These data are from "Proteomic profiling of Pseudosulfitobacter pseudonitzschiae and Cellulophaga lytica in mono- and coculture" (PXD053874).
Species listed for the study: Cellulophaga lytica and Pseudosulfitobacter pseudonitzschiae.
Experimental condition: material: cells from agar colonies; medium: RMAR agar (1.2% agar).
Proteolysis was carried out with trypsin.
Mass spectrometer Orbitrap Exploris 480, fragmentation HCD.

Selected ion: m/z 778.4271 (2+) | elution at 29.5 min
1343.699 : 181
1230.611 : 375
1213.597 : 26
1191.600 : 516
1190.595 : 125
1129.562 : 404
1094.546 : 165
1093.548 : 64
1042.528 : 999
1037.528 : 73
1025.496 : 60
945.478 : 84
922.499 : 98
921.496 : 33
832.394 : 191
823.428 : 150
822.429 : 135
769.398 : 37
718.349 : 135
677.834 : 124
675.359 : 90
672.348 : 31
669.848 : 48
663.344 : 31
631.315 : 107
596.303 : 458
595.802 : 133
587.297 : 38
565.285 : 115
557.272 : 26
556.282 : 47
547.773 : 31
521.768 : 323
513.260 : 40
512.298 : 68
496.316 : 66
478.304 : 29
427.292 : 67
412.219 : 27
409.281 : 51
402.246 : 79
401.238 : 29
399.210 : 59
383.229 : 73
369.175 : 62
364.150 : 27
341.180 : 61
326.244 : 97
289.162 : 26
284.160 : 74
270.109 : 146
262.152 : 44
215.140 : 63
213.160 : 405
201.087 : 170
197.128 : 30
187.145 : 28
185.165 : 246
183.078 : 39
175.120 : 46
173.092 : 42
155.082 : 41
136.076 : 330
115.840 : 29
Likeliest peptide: LVLTSPLNSGGDINR
Confidence in the match: 99%
Modifications: none; Formula: C66H114N20O23; Calculated mass: 1554.8366 Da; Precursor error: +2.0 ppm; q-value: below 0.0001; Species: Cellulophaga lytica; Neutral mass: 1554.840 Da
Fragment matches:
y1 175.120
y2 289.162
y3 402.246
y6 631.315
y7 718.349
y8 832.394
y9 945.478
y10 1042.528
y10(2+) 521.768
y11 1129.562
y11(2+) 565.285
y12 1230.611
y13 1343.699
y13(2+) 672.348
b2 213.160
b3 326.244
b4 427.292
y5-H2O 556.282
y5-NH3 557.272
y10-NH3 1025.496
y10-NH3(2+) 513.260
y13-H2O(2+) 663.344
b4-H2O 409.281
b5-H2O 496.316
a2 185.165
int. LT-CO 187.145
int. LT-H2O 197.128
int. LT 215.140
int. VLTS 401.238
int. SPLN 412.219